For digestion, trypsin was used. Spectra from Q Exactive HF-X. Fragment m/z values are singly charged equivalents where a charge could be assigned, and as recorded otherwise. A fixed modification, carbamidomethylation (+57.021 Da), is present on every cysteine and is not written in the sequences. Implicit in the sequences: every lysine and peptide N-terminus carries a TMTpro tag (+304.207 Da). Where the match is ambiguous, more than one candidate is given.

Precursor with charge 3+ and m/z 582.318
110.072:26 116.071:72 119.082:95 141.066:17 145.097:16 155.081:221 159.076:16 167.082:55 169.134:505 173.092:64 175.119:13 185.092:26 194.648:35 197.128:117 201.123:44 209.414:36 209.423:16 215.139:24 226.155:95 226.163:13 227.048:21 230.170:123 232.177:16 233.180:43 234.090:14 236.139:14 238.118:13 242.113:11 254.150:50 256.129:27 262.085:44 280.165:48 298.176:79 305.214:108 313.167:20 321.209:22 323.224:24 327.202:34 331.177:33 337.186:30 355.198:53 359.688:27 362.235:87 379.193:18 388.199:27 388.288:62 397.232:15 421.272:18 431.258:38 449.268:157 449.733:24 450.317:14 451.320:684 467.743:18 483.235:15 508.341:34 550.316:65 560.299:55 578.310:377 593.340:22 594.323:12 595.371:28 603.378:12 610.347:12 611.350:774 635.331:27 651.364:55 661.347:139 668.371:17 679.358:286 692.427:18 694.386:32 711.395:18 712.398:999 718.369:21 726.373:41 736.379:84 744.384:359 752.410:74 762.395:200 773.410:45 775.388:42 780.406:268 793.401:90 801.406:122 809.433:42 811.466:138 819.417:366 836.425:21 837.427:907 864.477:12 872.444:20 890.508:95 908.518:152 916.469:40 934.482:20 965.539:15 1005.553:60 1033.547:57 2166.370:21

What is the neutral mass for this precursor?
1743.932 Da = 3 × (m/z − 1.00728).

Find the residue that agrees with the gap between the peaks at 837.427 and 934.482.
gap=97.055; residue=proline (P); residue mass=97.053

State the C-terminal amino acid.
That is lysine (K).

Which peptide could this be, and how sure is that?
  GSETTGPVTCK: 99%

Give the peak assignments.
451.32 → y1
226.16 → y1^2
611.35 → y2
712.40 → y3
811.47 → y4
908.52 → y5
965.54 → y6
362.24 → b1
449.27 → b2
578.31 → b3
679.36 → b4
780.41 → b5
837.43 → b6
934.48 → b7
1033.55 → b8
593.34 → y2-H2O
594.32 → y2-NH3
694.39 → y3-H2O
397.23 → y4-H2O^2
890.51 → y5-H2O
431.26 → b2-H2O
560.30 → b3-H2O
661.35 → b4-H2O
762.40 → b5-H2O
819.42 → b6-H2O
916.47 → b7-H2O
421.27 → a2
550.32 → a3
651.36 → a4
752.41 → a5
809.43 → a6
1005.55 → a8
141.07 → int. TG-H2O
155.08 → int. GP
159.08 → int. TG
169.13 → int. PV-CO
197.13 → int. PV
201.12 → int. VT
234.09 → int. TC-CO
238.12 → int. TGP-H2O
254.15 → int. GPV
256.13 → int. TGP
262.09 → int. TC
280.17 → int. PVT-H2O
298.18 → int. PVT
355.20 → int. TGPV
305.21 → intact tag

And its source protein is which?
Titin (TTN, A0A9F5I8Y1), residues 28321 to 28331.

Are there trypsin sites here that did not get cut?
No missed cleavages.